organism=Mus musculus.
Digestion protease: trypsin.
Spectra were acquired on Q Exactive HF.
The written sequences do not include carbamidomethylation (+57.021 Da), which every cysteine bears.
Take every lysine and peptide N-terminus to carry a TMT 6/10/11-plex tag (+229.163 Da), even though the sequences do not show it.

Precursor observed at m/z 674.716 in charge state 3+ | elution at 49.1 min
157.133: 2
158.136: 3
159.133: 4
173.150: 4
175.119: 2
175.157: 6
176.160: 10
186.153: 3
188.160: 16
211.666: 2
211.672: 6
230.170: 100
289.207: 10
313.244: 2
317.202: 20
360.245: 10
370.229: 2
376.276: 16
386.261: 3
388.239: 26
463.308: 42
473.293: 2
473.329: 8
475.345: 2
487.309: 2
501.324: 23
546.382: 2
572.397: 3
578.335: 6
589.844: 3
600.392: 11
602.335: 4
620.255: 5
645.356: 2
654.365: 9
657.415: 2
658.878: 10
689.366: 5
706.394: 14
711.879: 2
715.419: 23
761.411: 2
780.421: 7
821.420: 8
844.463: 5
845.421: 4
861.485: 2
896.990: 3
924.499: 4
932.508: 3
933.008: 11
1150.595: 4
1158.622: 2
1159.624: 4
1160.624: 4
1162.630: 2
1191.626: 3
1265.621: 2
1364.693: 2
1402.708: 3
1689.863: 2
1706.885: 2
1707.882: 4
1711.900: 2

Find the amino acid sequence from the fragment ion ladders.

At charge 3+, a precursor m/z of 674.716 gives a neutral mass of 2021.126 Da.

y ions in order from the C-terminus, measured from water plus a proton (19.018):
y1 376.276: +357.258 = K(+229.16)
y2 463.308: +87.032 = S
y3 578.335: +115.027 = D
y4 706.394: +128.059 = Q
y5 821.420: +115.026 = D
Interval from the last y ion to the full peptide (MH+): 1200.71 = a stretch of undetermined residues

b ions in order from the N-terminus, measured from a proton (1.007):
b1 317.202: +316.195 = S with the terminal +229.16
b2 388.239: +71.037 = A
b3 501.324: +113.085 = L/I
b4 600.392: +99.068 = V
b5 715.419: +115.027 = D
b6 844.463: +129.044 = E

Between the cleavages of b 844.463 and y 821.420, by the precursor mass: 357.26 = K(+229.16)

SALVDEKDQDSK, calculated mass 2021.125 Da, is the peptide that was matched. The steps do not tell L from I, so the letters chosen there are not shown by the ladders.

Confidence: 99%
Fragment annotation: 230.170 is cleaved tag | 463.308 is y(2) | 388.239 is b(2) | 715.419 is b(5) | 501.324 is b(3) | 317.202 is b(1) | 376.276 is y(1) | 706.394 is y(4) | 600.392 is b(4) | 360.245 is a(2) | 658.878 is b(8)²⁺ | 289.207 is a(1) | 654.365 is y(7)²⁺ | 473.329 is a(3) | 821.420 is y(5) | 780.421 is b(10)²⁺ | 578.335 is y(3) | 844.463 is b(6) | 689.366 is y(4)-NH3 | 602.335 is DEK internal | 572.397 is a(4) | 589.844 is y(6)²⁺ | 487.309 is EK internal | 761.411 is y(9)²⁺ | 711.879 is y(8)²⁺ | 645.356 is y(7)-H2O²⁺ | 473.293 is KD internal | 370.229 is b(2)-H2O